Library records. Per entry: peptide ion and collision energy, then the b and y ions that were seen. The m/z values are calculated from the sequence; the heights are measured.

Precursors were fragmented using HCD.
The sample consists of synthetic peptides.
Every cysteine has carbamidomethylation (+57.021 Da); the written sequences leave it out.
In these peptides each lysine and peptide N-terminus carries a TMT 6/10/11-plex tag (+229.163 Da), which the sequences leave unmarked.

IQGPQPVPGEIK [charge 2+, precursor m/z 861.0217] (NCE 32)
(1378.789,70) = y(11)+;
(1345.768,50) = b(11)+;
(1250.731,170) = y(10)+;
(1232.684,90) = b(10)+;
(1193.709,100) = y(9)+;
(1103.641,10) = b(9)+;
(1096.656,10) = y(8)+;
(968.598,360) = y(7)+;
(949.567,420) = b(7)+;
(871.545,30) = y(6)+;
(850.498,40) = b(6)+;
(772.477,1000) = y(5)+;
(753.446,310) = b(5)+;
(689.898,40) = y(11)++;
(675.424,30) = y(4)+;
(625.387,30) = b(4)+;
(618.402,20) = y(3)+;
(597.358,10) = y(9)++;
(528.334,190) = b(3)+;
(489.360,160) = y(2)+;
(471.313,350) = b(2)+;
(376.276,220) = y(1)+;
(343.254,290) = b(1)+

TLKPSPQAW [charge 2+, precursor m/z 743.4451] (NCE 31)
(1281.793,10) = b(8)+;
(1210.756,40) = b(7)+;
(1155.672,60) = y(8)+;
(1042.588,90) = y(7)+;
(985.645,180) = b(5)+;
(898.613,20) = b(4)+;
(801.560,410) = b(3)+;
(685.330,160) = y(6)+;
(641.400,710) = b(8)++;
(605.882,1000) = b(7)++;
(588.278,20) = y(5)+;
(541.852,10) = b(6)++;
(501.246,210) = y(4)+;
(493.326,280) = b(5)++;
(449.810,30) = b(4)++;
(444.302,90) = b(2)+;
(404.193,20) = y(3)+;
(331.218,100) = b(1)+;
(276.134,40) = y(2)+;
(205.097,50) = y(1)+

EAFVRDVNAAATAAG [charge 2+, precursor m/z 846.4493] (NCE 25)
(1373.737,50) = b(11)+;
(1333.686,30) = y(14)+;
(1302.700,40) = b(10)+;
(1262.649,10) = y(13)+;
(1231.663,20) = b(9)+;
(1016.512,10) = y(11)+;
(947.515,60) = b(6)+;
(832.488,20) = b(5)+;
(808.933,1000) = b(14)++;
(773.415,850) = b(13)++;
(745.384,20) = y(9)+;
(737.896,600) = b(12)++;
(687.372,320) = b(11)++;
(676.387,30) = b(4)+;
(651.854,170) = b(10)++;
(616.335,60) = b(9)++;
(580.817,20) = b(8)++;
(577.318,20) = b(3)+;
(523.795,10) = b(7)++;
(461.235,10) = y(6)+;
(430.250,40) = b(2)+;
(390.198,30) = y(5)+;
(359.213,100) = b(1)+;
(319.161,60) = y(4)+;
(218.114,40) = y(3)+;
(147.076,40) = y(2)+

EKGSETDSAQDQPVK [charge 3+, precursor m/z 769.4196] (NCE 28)
(1101.610,90) = y(8)+;
(867.931,780) = b(12)++;
(815.482,160) = y(5)+;
(803.902,1000) = b(11)++;
(746.388,360) = b(10)++;
(700.456,270) = y(4)+;
(682.359,210) = b(9)++;
(646.840,110) = b(8)++;
(603.324,660) = b(7)++;
(572.397,870) = y(3)+;
(495.287,90) = b(5)++;
(475.344,70) = y(2)+;
(472.274,60) = y(6)++;
(376.276,180) = y(1)+;
(286.702,80) = y(3)++

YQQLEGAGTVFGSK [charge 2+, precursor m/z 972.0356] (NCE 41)
(1294.720,20) = y(11)+;
(1276.673,20) = b(10)+;
(1181.636,50) = y(10)+;
(1177.605,80) = b(9)+;
(1076.557,130) = b(8)+;
(1052.594,110) = y(9)+;
(1019.536,120) = b(7)+;
(995.572,60) = y(8)+;
(948.499,250) = b(6)+;
(924.535,130) = y(7)+;
(891.477,310) = b(5)+;
(867.514,60) = y(6)+;
(766.466,140) = y(5)+;
(762.435,330) = b(4)+;
(667.398,480) = y(4)+;
(649.351,1000) = b(3)+;
(521.292,940) = b(2)+;
(520.329,490) = y(3)+;
(463.308,260) = y(2)+;
(393.234,900) = b(1)+;
(376.276,600) = y(1)+

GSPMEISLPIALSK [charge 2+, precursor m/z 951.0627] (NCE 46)
(1044.560,40) = b(8)+;
(931.476,230) = b(7)+;
(857.566,130) = y(6)+;
(844.444,220) = b(6)+;
(760.513,30) = y(5)+;
(731.360,980) = b(5)+;
(647.429,180) = y(4)+;
(602.317,460) = b(4)+;
(576.392,170) = y(3)+;
(471.276,40) = b(3)+;
(463.308,410) = y(2)+;
(376.276,350) = y(1)+;
(374.224,1000) = b(2)+;
(287.192,630) = b(1)+